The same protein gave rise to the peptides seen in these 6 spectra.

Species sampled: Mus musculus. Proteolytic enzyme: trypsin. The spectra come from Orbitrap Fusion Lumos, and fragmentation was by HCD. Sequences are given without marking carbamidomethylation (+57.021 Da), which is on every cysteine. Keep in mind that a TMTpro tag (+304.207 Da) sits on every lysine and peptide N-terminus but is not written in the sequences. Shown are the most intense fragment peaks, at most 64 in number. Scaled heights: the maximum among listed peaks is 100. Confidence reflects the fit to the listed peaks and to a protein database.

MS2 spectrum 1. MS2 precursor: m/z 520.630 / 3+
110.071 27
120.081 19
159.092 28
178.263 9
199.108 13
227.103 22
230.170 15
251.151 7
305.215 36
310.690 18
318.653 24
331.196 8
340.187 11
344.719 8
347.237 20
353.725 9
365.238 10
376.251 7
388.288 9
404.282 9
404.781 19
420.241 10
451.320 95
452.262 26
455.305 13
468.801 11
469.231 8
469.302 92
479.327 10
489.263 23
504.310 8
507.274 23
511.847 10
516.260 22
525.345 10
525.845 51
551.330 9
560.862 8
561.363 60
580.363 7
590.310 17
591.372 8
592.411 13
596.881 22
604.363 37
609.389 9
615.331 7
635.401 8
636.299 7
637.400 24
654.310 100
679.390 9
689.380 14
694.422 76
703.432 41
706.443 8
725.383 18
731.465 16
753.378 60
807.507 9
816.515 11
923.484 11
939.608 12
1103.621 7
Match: DSM[+15.9949]VLGWK (prob. 0.99)
Explained peaks: 451.320 is y(1), 637.400 is y(2), 694.422 is y(3), 807.507 is y(4), 420.241 is b(1), 507.274 is b(2), 654.310 is b(3), 753.378 is b(4), 923.484 is b(6), 310.690 is y(2)-NH3^2+, 489.263 is b(2)-H2O, 590.310 is b(3)-CH4SO, 636.299 is b(3)-H2O, 689.380 is b(4)-CH4SO, 725.383 is a(4), 159.092 is immonium W, 305.215 is cleaved tag
Looks chimeric with: VAEVLQVPPM[+15.9949]R [z=3] - 516.260 is y(4), 604.363 is b(3), 615.331 is y(5), 703.432 is b(4), 816.515 is b(5)

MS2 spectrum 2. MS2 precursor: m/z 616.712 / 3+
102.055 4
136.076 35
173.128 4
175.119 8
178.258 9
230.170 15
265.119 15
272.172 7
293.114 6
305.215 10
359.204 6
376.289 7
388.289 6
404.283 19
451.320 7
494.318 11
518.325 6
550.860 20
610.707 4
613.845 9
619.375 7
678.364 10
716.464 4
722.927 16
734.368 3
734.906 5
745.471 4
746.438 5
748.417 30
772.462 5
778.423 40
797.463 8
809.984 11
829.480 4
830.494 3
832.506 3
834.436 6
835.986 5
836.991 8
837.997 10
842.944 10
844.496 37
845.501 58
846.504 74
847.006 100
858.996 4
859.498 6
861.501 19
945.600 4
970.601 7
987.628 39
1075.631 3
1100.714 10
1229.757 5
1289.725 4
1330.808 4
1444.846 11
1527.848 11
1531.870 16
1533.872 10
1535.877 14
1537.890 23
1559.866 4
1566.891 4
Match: VNTELPVKSPR (prob. 0.99)
Explained peaks: 175.119 is y(1), 272.172 is y(2), 359.204 is y(3), 987.628 is y(6), 494.318 is y(6)^2+, 1100.714 is y(7), 550.860 is y(7)^2+, 1229.757 is y(8), 1330.808 is y(9), 1444.846 is y(10), 722.927 is y(10)^2+, 404.283 is b(1), 518.325 is b(2), 619.375 is b(3), 748.417 is b(4), 861.501 is b(5), 745.471 is b(8)^2+, 970.601 is y(6)-NH3, 376.289 is a(1), 610.707 is p-H2O^3+, 716.464 is int PVKS, 102.055 is immonium E, 305.215 is cleaved tag

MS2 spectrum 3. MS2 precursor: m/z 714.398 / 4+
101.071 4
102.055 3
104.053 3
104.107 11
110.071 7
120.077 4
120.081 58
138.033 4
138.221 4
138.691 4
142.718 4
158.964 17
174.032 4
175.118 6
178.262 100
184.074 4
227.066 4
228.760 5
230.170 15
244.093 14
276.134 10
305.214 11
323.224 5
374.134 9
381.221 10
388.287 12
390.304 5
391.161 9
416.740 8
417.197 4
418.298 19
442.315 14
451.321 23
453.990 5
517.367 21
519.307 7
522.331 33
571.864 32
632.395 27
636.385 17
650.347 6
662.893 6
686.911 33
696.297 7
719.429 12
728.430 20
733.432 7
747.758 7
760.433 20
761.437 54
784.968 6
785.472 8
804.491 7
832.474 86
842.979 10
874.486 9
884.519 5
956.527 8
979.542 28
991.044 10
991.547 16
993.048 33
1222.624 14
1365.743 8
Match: LVDEAFQDLM[+15.9949]TEVCKK (prob. 0.90)
Explained peaks: 451.321 is y(1), 442.315 is y(2)^2+, 522.331 is y(3)^2+, 571.864 is y(4)^2+, 636.385 is y(5)^2+, 686.911 is y(6)^2+, 760.433 is y(7)^2+, 874.486 is y(9)^2+, 418.298 is b(1), 517.367 is b(2), 632.395 is b(3), 761.437 is b(4), 832.474 is b(5), 979.542 is b(6), 1222.624 is b(8), 728.430 is y(7)-CH4SO^2+, 390.304 is a(1), 244.093 is int QD, 276.134 is int FQ, 391.161 is int FQD, 101.071 is immonium Q, 102.055 is immonium E, 104.053 is immonium M, 120.081 is immonium F, 305.214 is cleaved tag

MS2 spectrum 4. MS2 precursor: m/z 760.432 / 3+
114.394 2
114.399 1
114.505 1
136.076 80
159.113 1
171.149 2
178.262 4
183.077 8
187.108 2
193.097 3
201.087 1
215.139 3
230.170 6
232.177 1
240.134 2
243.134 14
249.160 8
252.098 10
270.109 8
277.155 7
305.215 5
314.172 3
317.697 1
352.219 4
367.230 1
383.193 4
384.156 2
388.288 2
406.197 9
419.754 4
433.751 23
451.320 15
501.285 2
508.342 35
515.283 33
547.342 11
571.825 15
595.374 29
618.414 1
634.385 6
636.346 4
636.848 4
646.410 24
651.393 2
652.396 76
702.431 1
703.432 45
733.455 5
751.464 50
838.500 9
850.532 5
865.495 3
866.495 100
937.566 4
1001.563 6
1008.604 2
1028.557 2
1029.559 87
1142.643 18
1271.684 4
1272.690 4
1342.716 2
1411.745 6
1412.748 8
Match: ELVGYYIEASVVGSGK (prob. 0.99)
Explained peaks: 451.320 is y(1), 508.342 is y(2), 595.374 is y(3), 652.396 is y(4), 751.464 is y(5), 850.532 is y(6), 937.566 is y(7), 1008.604 is y(8), 547.342 is b(2), 646.410 is b(3), 703.432 is b(4), 866.495 is b(5), 1029.559 is b(6), 1142.643 is b(7), 1271.684 is b(8), 1342.716 is b(9), 634.385 is y(4)-H2O, 317.697 is y(4)-H2O^2+, 733.455 is y(5)-H2O, 367.230 is y(5)-H2O^2+, 1411.745 is b(10)-H2O, 618.414 is a(3), 838.500 is a(5), 1001.563 is a(6), 159.113 is int SV-CO, 183.077 is int EA-H2O, 187.108 is int SV, 201.087 is int EA, 215.139 is int IE-CO, 243.134 is int IE, 249.160 is int YI-CO, 277.155 is int YI, 314.172 is int IEA, 384.156 is int GYY, 406.197 is int YIE, 136.076 is immonium Y, 305.215 is cleaved tag, 1272.690 is b(8) 13C, 1412.748 is b(10)-H2O 13C

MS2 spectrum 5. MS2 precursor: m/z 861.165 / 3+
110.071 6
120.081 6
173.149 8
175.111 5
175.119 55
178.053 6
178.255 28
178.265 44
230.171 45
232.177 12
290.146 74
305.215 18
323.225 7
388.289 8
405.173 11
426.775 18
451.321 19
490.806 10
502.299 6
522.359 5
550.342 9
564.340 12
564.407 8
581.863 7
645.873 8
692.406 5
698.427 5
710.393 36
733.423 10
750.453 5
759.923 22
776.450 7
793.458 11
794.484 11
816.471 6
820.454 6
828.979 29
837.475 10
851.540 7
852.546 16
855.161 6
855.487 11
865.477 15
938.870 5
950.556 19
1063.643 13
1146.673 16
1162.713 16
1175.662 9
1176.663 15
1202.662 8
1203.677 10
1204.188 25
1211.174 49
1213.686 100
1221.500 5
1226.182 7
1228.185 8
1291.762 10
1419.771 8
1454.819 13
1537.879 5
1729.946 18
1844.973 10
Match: KDAGFYEVILKDDR (prob. 0.99)
Explained peaks: 175.119 is y(1), 290.146 is y(2), 405.173 is y(3), 837.475 is y(4), 950.556 is y(5), 1063.643 is y(6), 1162.713 is y(7), 581.863 is y(7)^2+, 1291.762 is y(8), 1454.819 is y(9), 1729.946 is y(12), 865.477 is y(12)^2+, 1844.973 is y(13), 852.546 is b(2), 426.775 is b(2)^2+, 490.806 is b(4)^2+, 564.340 is b(5)^2+, 645.873 is b(6)^2+, 1419.771 is b(7), 710.393 is b(7)^2+, 759.923 is b(8)^2+, 816.471 is b(9)^2+, 1146.673 is b(12)^2+, 1204.188 is b(13)^2+, 820.454 is y(4)-NH3, 855.161 is p-H2O^3+, 855.487 is p-NH3^3+, 776.450 is int LKDD, 120.081 is immonium F, 305.215 is cleaved tag

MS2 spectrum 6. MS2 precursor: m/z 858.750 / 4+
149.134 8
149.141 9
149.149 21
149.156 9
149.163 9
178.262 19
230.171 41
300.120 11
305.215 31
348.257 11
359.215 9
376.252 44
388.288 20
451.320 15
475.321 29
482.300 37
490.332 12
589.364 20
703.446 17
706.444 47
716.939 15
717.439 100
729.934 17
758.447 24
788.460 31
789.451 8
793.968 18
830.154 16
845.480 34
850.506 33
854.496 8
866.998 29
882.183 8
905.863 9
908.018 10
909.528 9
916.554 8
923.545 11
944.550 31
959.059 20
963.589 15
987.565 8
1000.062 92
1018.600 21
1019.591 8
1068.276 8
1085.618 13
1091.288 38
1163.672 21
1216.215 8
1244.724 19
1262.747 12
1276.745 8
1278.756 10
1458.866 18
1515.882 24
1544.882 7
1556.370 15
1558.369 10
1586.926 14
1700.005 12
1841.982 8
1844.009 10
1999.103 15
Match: AVNQAGVGKPSDLAGPVVAETRPGTK (prob. 0.99)
Explained peaks: 451.320 is y(1), 706.444 is y(4), 963.589 is y(6), 482.300 is y(6)^2+, 1163.672 is y(8), 1262.747 is y(9), 1458.866 is y(11), 729.934 is y(11)^2+, 1515.882 is y(12), 758.447 is y(12)^2+, 1586.926 is y(13), 793.968 is y(13)^2+, 1700.005 is y(14), 850.506 is y(14)^2+, 908.018 is y(15)^2+, 1999.103 is y(17), 1000.062 is y(17)^2+, 1216.215 is y(18)^2+, 1244.724 is y(19)^2+, 830.154 is y(19)^3+, 882.183 is y(21)^3+, 905.863 is y(22)^3+, 1019.591 is y(25)^3+, 376.252 is b(1), 475.321 is b(2), 589.364 is b(3), 788.460 is b(5), 845.480 is b(6), 944.550 is b(7), 717.439 is b(9)^2+, 866.998 is b(12)^2+, 923.545 is b(13)^2+, 959.059 is b(14)^2+, 987.565 is b(15)^2+, 1085.618 is b(17)^2+, 909.528 is b(22)^3+, 348.257 is a(1), 916.554 is a(7), 854.496 is p-NH3^4+, 300.120 is int PSD, 490.332 is int GK, 305.215 is cleaved tag

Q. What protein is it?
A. Myomesin-1 (Myom1, Q62234).